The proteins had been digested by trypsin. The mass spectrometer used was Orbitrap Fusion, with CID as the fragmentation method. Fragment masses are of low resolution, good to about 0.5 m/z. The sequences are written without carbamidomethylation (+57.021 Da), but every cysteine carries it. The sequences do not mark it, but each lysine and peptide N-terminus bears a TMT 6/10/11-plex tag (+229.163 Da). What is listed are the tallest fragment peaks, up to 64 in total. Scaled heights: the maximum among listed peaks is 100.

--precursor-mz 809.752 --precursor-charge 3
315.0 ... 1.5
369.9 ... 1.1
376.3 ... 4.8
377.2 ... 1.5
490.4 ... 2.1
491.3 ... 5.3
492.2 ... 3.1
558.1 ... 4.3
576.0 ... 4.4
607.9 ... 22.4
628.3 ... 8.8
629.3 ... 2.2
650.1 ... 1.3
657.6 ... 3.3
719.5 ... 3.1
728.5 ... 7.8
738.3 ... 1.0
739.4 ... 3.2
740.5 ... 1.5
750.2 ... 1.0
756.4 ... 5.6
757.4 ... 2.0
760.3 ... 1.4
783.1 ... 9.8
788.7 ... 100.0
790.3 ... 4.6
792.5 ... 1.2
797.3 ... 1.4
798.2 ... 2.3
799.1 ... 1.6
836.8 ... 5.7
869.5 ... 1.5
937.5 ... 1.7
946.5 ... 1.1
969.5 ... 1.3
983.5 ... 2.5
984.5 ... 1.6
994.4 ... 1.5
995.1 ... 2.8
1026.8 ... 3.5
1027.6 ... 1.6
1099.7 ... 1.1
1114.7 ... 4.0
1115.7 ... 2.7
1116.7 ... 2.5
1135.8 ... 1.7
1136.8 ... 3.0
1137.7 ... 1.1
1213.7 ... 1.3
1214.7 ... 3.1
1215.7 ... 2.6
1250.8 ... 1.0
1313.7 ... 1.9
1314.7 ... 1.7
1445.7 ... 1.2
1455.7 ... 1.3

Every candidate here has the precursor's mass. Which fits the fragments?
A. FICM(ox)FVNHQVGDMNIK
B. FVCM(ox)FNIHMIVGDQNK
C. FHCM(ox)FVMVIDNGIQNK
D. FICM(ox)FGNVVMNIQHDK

Final answer: D, FICM(ox)FGNVVMNIQHDK. Matched b and y ions stand at 8 for A, 7 for B, 6 for C and 18 for D.

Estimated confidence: 99%
Ions assigned:
376.3  y1
490.4  b2
491.3  y2
628.3  y3
629.3  y3 iso1
739.4  y4-NH3
740.5  y4-NH3 iso1
756.4  y4
757.4  y4 iso1
836.8  b12++
1026.8  b15++
1114.7  y7
1214.7  b8
1215.7  b8 iso1
1313.7  b9
1314.7  b9 iso1